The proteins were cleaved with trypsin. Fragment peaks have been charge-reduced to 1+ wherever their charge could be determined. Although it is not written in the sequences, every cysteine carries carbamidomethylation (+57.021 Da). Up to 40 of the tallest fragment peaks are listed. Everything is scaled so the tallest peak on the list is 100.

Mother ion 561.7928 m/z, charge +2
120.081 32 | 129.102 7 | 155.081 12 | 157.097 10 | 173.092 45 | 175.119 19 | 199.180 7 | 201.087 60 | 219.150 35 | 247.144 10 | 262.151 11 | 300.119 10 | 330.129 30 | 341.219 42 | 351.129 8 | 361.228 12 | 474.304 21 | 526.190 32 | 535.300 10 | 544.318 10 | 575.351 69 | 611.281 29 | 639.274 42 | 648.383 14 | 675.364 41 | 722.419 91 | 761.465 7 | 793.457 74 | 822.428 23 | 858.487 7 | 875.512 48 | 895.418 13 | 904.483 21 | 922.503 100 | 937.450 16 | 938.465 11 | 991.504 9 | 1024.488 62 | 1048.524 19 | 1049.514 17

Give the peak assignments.
y1 +R = 175.119; y2 +S = 262.151; y4 +LV = 474.304; y5 +T = 575.351; y6 +F = 722.419; y7 +A = 793.457; y8 +E = 922.503; b2 +AE = 201.087; b3 +E = 330.129; y8-H2O = 904.483; a2 = 173.092; F immonium = 120.081

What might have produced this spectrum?
AEEAFTLVSR
Est. probability: 0.99

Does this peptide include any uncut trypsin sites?
There are none.

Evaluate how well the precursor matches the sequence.
m/z (calc) = 561.7931; error = -0.6 ppm.

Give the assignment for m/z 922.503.
m/z: 922.503 | Ion: y8 | Description: the last 8 residues (EAFTLVSR), charge 1+

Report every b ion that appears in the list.
b2 and b3.